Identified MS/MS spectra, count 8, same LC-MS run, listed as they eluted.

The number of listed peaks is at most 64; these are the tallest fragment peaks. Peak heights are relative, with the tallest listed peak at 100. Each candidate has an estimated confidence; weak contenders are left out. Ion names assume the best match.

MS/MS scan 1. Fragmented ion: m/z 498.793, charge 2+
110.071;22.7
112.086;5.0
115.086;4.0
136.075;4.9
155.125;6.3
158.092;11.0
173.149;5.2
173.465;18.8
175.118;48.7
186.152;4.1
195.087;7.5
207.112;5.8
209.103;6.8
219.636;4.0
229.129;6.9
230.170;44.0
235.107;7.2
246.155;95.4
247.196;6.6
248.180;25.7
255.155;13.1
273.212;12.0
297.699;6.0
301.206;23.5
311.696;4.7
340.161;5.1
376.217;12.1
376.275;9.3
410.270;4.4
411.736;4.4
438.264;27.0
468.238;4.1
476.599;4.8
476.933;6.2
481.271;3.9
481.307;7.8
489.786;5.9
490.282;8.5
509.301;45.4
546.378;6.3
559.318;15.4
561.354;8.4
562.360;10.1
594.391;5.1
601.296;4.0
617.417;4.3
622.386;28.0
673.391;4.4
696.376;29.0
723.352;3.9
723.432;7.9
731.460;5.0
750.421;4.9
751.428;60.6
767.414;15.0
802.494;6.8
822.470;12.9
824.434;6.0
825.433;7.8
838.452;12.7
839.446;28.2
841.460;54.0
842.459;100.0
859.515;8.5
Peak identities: 175.118 [y1+ +R], 246.155 [y2+ +A], 559.318 [y5+ +AIE], 696.376 [y6+ +H], 301.206 [b1+ +(tmt)-A], 438.264 [b2+ +H], 509.301 [b3+ +A], 622.386 [b4+ +I], 311.696 [b4++], 751.428 [b5+ +E], 376.217 [b5++], 822.470 [b6+ +A], 411.736 [b6++], 158.092 [y1-NH3+], 229.129 [y2-NH3+], 273.212 [a1+], 410.270 [a2+], 481.307 [a3+], 594.391 [a4+], 723.432 [a5+], 489.786 [parent-H2O++], 490.282 [parent-NH3++], 209.103 [internal HA], 110.071 [immonium H], 112.086 [immonium R-NH3], 230.170 [whole tag]
Best hit: (tmt)-AHAIEAR
Conf.: near certain
PTMs: a TMT 6/10/11-plex tag on the N-terminus
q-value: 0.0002

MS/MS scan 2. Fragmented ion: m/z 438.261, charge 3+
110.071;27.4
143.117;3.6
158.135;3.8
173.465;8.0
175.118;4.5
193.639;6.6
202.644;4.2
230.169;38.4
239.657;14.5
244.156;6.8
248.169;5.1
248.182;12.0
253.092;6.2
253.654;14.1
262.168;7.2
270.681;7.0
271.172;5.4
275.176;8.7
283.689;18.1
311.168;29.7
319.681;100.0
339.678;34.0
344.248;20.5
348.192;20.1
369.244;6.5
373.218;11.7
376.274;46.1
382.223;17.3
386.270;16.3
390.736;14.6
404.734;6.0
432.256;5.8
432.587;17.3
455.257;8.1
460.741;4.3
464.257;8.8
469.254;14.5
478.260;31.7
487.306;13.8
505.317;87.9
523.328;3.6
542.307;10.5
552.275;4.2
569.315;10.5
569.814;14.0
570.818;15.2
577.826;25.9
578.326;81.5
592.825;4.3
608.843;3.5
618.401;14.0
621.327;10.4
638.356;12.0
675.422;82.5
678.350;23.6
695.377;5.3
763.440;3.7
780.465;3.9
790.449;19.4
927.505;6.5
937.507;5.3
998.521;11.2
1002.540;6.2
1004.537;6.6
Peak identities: 376.274 [y1+ +K(tmt)], 505.317 [y2+ +E], 618.401 [y3+ +I], 675.422 [y4+ +G], 790.449 [y5+ +D], 927.505 [y6+ +H], 464.257 [y6++], 386.270 [b1+ +(tmt)-R], 193.639 [b1++], 523.328 [b2+ +H], 262.168 [b2++], 638.356 [b3+ +D], 319.681 [b3++], 695.377 [b4+ +G], 348.192 [b4++], 404.734 [b5++ +I], 937.507 [b6+ +E], 469.254 [b6++], 487.306 [y2-H2O+], 244.156 [y2-H2O++], 455.257 [y6-H2O++], 253.654 [b2-NH3++], 621.327 [b3-NH3+], 311.168 [b3-NH3++], 678.350 [b4-NH3+], 339.678 [b4-NH3++], 460.741 [b6-NH3++], 432.256 [parent-H2O+++], 432.587 [parent-NH3+++], 253.092 [internal HD], 110.071 [immonium H], 230.169 [whole tag]
Best hit: (tmt)-RHDGIEK(tmt)
Conf.: near certain
PTMs: a TMT 6/10/11-plex tag on the N-terminus and a TMT 6/10/11-plex tag on K7
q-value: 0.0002

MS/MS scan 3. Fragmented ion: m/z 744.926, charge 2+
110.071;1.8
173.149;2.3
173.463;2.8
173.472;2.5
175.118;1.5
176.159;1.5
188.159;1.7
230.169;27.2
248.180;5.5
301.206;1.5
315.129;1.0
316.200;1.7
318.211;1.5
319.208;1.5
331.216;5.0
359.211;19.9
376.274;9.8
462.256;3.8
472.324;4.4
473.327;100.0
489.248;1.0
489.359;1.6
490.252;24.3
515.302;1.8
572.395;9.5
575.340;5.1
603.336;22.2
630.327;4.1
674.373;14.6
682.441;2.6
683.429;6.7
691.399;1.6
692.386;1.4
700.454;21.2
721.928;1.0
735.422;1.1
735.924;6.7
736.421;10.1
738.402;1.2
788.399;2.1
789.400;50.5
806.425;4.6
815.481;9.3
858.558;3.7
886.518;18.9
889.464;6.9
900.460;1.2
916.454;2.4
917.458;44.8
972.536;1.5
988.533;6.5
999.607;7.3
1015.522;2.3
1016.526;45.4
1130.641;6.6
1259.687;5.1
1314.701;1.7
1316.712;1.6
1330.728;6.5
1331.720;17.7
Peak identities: 376.274 [y1+ +K(tmt)], 473.327 [y2+ +P], 572.395 [y3+ +V], 700.454 [y4+ +Q], 815.481 [y5+ +D], 886.518 [y6+ +A], 999.607 [y7+ +I], 1130.641 [y8+ +M], 359.211 [b1+ +(tmt)-E], 490.252 [b2+ +M], 603.336 [b3+ +I], 674.373 [b4+ +A], 789.400 [b5+ +D], 917.458 [b6+ +Q], 1016.526 [b7+ +V], 682.441 [y4-H2O+], 683.429 [y4-NH3+], 331.216 [a1+], 462.256 [a2+], 575.340 [a3+], 889.464 [a6+], 988.533 [a7+], 735.924 [parent-H2O++], 736.421 [parent-NH3++], 315.129 [internal ADQ], 230.169 [whole tag]
Best hit: (tmt)-EMIADQVPK(tmt)
Conf.: near certain
PTMs: a TMT 6/10/11-plex tag on the N-terminus and a TMT 6/10/11-plex tag on K9
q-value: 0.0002

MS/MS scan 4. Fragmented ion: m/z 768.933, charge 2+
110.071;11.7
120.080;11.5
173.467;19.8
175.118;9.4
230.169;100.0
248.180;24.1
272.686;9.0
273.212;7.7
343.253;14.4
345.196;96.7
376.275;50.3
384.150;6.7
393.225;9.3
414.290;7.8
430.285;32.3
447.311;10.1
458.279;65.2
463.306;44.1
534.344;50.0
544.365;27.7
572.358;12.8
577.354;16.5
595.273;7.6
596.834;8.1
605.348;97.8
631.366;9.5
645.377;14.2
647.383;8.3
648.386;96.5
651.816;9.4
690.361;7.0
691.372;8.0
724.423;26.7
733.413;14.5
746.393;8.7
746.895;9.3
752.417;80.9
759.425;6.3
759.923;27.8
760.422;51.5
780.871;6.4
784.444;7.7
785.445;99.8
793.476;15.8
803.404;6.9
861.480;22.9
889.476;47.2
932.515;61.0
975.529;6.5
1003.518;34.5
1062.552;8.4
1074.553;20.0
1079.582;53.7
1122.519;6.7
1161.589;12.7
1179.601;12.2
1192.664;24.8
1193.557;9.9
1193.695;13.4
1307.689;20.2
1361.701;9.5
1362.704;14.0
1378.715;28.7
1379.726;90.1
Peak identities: 376.275 [y1+ +K(tmt)], 463.306 [y2+ +S], 534.344 [y3+ +A], 648.386 [y4+ +N], 785.445 [y5+ +H], 393.225 [y5++], 932.515 [y6+ +F], 1079.582 [y7+ +F], 1192.664 [y8+ +I], 596.834 [y8++], 345.196 [b1+ +(tmt)-D], 458.279 [b2+ +I], 605.348 [b3+ +F], 752.417 [b4+ +F], 889.476 [b5+ +H], 1003.518 [b6+ +N], 1074.553 [b7+ +A], 1161.589 [b8+ +S], 1062.552 [y7-NH3+], 430.285 [a2+], 577.354 [a3+], 724.423 [a4+], 861.480 [a5+], 975.529 [a6+], 759.923 [parent-H2O++], 760.422 [parent-NH3++], 110.071 [immonium H], 120.080 [immonium F], 230.169 [whole tag]
Best hit: (tmt)-DIFFHNASK(tmt)
Conf.: near certain
PTMs: a TMT 6/10/11-plex tag on the N-terminus and a TMT 6/10/11-plex tag on K9
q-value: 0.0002

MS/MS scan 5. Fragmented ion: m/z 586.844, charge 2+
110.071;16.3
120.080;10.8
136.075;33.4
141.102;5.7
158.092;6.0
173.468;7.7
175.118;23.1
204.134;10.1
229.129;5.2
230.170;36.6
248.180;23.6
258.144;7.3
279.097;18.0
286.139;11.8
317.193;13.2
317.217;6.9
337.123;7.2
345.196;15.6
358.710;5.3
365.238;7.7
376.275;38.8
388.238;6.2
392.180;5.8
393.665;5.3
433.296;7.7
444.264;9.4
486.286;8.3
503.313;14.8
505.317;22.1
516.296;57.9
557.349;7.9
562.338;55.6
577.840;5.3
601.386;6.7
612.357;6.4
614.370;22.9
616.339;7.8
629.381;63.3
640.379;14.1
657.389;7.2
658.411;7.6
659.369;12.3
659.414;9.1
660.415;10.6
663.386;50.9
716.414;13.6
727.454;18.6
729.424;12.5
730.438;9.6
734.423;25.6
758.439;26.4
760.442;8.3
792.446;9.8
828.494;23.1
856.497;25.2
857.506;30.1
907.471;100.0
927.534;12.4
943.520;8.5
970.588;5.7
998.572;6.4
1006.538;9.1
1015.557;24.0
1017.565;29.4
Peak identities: 175.118 [y1+ +R], 317.193 [y3+ +AA], 616.339 [y6+ +GIE], 729.424 [y7+ +L], 828.494 [y8+ +V], 345.196 [b1+ +(tmt)-D], 444.264 [b2+ +V], 557.349 [b3+ +L], 614.370 [b4+ +G], 727.454 [b5+ +I], 856.497 [b6+ +E], 927.534 [b7+ +A], 998.572 [b8+ +A], 158.092 [y1-NH3+], 229.129 [y2-NH3+], 577.840 [parent-H2O++], 230.170 [whole tag]
Best hit: (tmt)-DVLGIEAAR
Conf.: near certain
PTMs: a TMT 6/10/11-plex tag on the N-terminus
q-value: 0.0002

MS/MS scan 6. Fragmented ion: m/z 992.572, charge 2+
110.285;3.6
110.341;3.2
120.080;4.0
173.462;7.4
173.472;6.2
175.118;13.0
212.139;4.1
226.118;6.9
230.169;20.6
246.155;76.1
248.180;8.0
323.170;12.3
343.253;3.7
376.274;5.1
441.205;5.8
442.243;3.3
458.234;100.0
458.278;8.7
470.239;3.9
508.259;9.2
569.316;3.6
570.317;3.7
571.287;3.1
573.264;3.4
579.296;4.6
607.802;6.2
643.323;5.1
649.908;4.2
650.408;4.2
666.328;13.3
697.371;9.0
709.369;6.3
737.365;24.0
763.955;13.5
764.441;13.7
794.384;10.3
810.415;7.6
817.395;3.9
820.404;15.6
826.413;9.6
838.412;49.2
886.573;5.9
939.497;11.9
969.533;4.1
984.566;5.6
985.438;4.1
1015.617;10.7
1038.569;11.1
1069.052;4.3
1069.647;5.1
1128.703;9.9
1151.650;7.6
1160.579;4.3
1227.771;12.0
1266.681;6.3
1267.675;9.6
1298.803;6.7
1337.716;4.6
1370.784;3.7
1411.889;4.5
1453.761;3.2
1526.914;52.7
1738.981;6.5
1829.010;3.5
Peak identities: 175.118 [y1+ +R], 246.155 [y2+ +A], 458.234 [y4+ +PD], 573.264 [y5+ +D], 969.533 [y9+], 343.253 [b1+ +(tmt)-L], 458.278 [b2+ +D], 886.573 [b4+ +K(tmt)A], 1015.617 [b5+ +E], 1128.703 [b6+ +I], 1227.771 [b7+ +V], 1298.803 [b8+ +A], 649.908 [b8++], 1411.889 [b9+ +I], 1526.914 [b10+ +D], 763.955 [b10++], 1738.981 [b12+ +PD], 441.205 [y4-NH3+], 230.169 [whole tag], 650.408 [b8++ isotope]
Best hit: (tmt)-LDK(tmt)AEIVAIDPDAR
Conf.: near certain
PTMs: a TMT 6/10/11-plex tag on the N-terminus and a TMT 6/10/11-plex tag on K3
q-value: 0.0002

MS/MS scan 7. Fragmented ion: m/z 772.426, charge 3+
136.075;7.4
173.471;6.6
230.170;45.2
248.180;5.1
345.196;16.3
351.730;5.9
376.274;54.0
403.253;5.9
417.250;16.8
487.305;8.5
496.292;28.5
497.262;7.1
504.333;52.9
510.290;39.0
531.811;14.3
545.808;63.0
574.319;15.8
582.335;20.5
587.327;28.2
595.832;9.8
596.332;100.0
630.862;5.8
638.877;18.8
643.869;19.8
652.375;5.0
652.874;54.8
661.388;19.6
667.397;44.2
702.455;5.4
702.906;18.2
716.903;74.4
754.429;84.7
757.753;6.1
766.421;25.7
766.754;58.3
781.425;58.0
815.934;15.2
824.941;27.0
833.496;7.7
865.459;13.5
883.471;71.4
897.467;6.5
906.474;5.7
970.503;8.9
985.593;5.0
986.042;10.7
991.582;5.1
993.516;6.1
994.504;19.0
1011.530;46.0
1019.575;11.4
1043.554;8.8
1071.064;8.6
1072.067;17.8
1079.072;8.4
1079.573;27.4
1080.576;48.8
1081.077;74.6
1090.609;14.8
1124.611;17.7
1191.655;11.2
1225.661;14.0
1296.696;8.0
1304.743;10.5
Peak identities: 376.274 [y1+ +K(tmt)], 504.333 [y2+ +Q], 667.397 [y3+ +Y], 754.429 [y4+ +S], 883.471 [y5+ +E], 1011.530 [y6+ +Q], 1124.611 [y7+ +L], 1225.661 [y8+ +T], 1296.696 [y9+ +A], 986.042 [y12++ +K(tmt)MW], 345.196 [b1+ +(tmt)-D], 702.455 [b2+ +K(tmt)], 351.730 [b2++], 833.496 [b3+ +M], 417.250 [b3++], 1019.575 [b4+ +W], 510.290 [b4++], 1090.609 [b5+ +A], 545.808 [b5++], 1191.655 [b6+ +T], 596.332 [b6++], 1304.743 [b7+ +L], 652.874 [b7++], 716.903 [b8++ +Q], 781.425 [b9++ +E], 824.941 [b10++ +S], 906.474 [b11++ +Y], 970.503 [b12++ +Q], 487.305 [y2-NH3+], 865.459 [y5-H2O+], 993.516 [y6-H2O+], 994.504 [y6-NH3+], 497.262 [y6-H2O++], 587.327 [b6-H2O++], 643.869 [b7-H2O++], 815.934 [b10-H2O++], 897.467 [b11-H2O++], 991.582 [a4+], 766.421 [parent-H2O+++], 766.754 [parent-NH3+++], 136.075 [immonium Y], 230.170 [whole tag]
Best hit: (tmt)-DK(tmt)MWATLQESYQK(tmt)
Conf.: near certain
PTMs: a TMT 6/10/11-plex tag on the N-terminus, a TMT 6/10/11-plex tag on K2 and a TMT 6/10/11-plex tag on K13
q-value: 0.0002

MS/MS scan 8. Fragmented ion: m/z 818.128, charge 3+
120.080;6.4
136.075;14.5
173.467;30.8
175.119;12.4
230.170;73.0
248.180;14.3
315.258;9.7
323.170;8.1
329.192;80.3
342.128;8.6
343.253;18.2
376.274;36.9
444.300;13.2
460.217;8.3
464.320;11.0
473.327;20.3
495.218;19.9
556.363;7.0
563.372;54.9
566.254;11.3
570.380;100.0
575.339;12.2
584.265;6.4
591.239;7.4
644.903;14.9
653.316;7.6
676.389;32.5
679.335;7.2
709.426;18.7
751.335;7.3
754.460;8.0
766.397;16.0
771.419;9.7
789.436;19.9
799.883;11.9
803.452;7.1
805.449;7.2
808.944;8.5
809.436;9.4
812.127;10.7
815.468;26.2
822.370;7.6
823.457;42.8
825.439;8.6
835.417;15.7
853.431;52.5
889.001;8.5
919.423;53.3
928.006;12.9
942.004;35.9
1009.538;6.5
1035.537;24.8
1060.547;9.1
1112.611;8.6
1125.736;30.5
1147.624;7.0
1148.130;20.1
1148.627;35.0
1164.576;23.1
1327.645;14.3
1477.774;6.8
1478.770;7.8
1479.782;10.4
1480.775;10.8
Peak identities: 376.274 [y1+ +K(tmt)], 473.327 [y2+ +P], 570.380 [y3+ +P], 464.320 [y4++ +K(tmt)], 1125.736 [y6+ +PT], 563.372 [y6++], 644.903 [y7++ +Y], 709.426 [y8++ +E], 815.468 [y10++ +PD], 889.001 [y11++ +F], 343.253 [b1+ +(tmt)-L], 444.300 [b2+ +T], 575.339 [b3+ +M], 676.389 [b4+ +T], 823.457 [b5+ +F], 1035.537 [b7+ +PD], 1164.576 [b8+ +E], 1327.645 [b9+ +Y], 942.004 [b12++ +PTK(tmt)], 805.449 [b5-H2O+], 315.258 [a1+], 812.127 [parent-H2O+++], 342.128 [internal PDE], 556.363 [internal PTK(tmt)], 120.080 [immonium F], 136.075 [immonium Y], 230.170 [whole tag]
Best hit: (tmt)-LTMTFPDEYPTK(tmt)PPK(tmt)
Conf.: near certain
PTMs: a TMT 6/10/11-plex tag on the N-terminus, a TMT 6/10/11-plex tag on K12 and a TMT 6/10/11-plex tag on K15
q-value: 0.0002

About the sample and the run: Sample organism: Thermochaetoides thermophila. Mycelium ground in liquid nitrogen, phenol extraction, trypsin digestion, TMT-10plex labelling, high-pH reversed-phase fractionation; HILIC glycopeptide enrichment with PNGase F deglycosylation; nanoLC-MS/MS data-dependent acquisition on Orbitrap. Enzyme used for proteolysis: trypsin. Fragmentation by HCD; spectra measured on Q Exactive Plus.